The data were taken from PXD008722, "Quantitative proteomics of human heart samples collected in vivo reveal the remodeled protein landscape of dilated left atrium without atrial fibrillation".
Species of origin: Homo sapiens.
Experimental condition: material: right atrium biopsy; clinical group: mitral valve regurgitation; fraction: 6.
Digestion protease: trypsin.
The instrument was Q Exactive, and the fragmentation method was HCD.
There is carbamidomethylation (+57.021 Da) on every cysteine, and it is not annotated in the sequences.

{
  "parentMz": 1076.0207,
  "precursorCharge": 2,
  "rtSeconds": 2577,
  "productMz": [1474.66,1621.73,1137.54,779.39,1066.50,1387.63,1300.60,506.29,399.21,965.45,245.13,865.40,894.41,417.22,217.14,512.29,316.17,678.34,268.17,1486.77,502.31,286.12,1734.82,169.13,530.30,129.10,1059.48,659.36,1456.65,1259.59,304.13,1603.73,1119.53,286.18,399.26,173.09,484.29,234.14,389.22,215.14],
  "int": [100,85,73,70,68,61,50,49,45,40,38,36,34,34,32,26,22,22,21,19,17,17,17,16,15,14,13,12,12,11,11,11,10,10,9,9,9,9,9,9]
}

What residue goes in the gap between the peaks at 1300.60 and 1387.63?
For a gap of 87.03, the match is serine (S), with residue mass 87.03.

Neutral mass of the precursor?
2150.027 Da; that is (m/z − 1.00728) times 2.

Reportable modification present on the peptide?
No, none to report.

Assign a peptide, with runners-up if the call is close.
1) LMATLFSSYATADTGDSGKSK (0.99)

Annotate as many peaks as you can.
234.14: y2, 506.29: y5, 678.34: y7, 779.39: y8, 894.41: y9, 965.45: y10, 1066.50: y11, 1137.54: y12, 1300.60: y13, 1387.63: y14, 1474.66: y15, 1621.73: y16, 1734.82: y17, 245.13: b2, 316.17: b3, 417.22: b4, 530.30: b5, 129.10: y1-H2O, 1119.53: y12-H2O, 1456.65: y15-H2O, 1603.73: y16-H2O, 399.21: b4-H2O, 512.29: b5-H2O, 659.36: b6-H2O, 217.14: a2, 389.22: a4, 502.31: a5, 173.09: internal-AT, 215.14: internal-TL, 268.17: internal-ATL-H2O, 286.12: internal-MAT-H2O, 286.18: internal-ATL, 304.13: internal-MAT